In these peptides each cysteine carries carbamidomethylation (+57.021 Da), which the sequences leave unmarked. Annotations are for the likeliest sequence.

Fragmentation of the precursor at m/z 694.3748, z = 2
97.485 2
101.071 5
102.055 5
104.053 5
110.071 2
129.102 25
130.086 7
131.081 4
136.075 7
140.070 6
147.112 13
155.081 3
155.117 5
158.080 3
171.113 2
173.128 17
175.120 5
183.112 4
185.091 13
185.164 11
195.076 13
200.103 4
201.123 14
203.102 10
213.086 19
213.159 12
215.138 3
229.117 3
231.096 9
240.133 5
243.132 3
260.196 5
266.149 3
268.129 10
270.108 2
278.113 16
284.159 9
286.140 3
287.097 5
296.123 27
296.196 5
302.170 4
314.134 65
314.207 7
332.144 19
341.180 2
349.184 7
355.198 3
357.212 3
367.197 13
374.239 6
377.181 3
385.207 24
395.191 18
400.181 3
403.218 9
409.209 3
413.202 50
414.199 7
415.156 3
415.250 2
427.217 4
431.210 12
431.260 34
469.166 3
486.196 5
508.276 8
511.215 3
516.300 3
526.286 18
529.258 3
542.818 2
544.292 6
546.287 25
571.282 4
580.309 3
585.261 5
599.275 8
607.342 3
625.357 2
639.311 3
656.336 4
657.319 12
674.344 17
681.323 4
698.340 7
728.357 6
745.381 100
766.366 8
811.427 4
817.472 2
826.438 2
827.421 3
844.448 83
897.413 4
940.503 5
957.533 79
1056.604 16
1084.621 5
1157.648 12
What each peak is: y1 at 147.112, y2 at 260.196, y3 at 374.239, y4 at 431.260, y5 at 546.287, y6 at 674.344, y7 at 745.381, y8 at 844.448, y9 at 957.533, y10 at 1056.604, y11 at 1157.648, b2 at 231.096, b3 at 332.144, b4 at 431.210, b5 at 544.292, y1-H2O at 129.102, y1-NH3 at 130.086, y3-NH3 at 357.212, y5-NH3 at 529.258, y6-H2O at 656.336, y6-NH3 at 657.319, y7-NH3 at 728.357, y8-H2O at 826.438, y8-NH3 at 827.421, y9-NH3 at 940.503, b2-H2O at 213.086, b3-H2O at 314.134, b4-H2O at 413.202, b5-H2O at 526.286, b6-H2O at 625.357, a1 at 102.055, a2 at 203.102, a4 at 403.218, a5 at 516.300, int(VA) at 171.113, int(TV-CO) at 173.128, int(TV-H2O) at 183.112, int(VL-CO) at 185.164, int(AQ) at 200.103, int(TV) at 201.123, int(VL) at 213.159, int(TTV-H2O) at 284.159, int(DGN) at 287.097, int(TVL-H2O) at 296.196, int(TTV) at 302.170, int(TVL) at 314.207, int(DGNI) at 400.181, int(VAQD) at 414.199, int(QDGN) at 415.156, int(TTVL) at 415.250, imm(Q) at 101.071
Assignment: ETTVLVAQDGNIK (99%)
Elemental formula: C59H102N16O22; Monoisotopic mass: 1386.7355 Da; Precursor mass error: -0.3 ppm; Matched intensity: 73%; From protein: Versican core protein (Fragments) (Vcan, Q9ERB4); Taxon: Rattus norvegicus

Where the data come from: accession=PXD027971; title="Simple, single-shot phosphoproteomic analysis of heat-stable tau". Species in the dataset: Macaca mulatta and Rattus norvegicus. Experimental condition: material: dorsolateral prefrontal cortex; time: 28.6 years of age; age group: aged; extract: heat-stable fraction, total lysate (unenriched). Digestion enzyme: trypsin. Run on Q Exactive.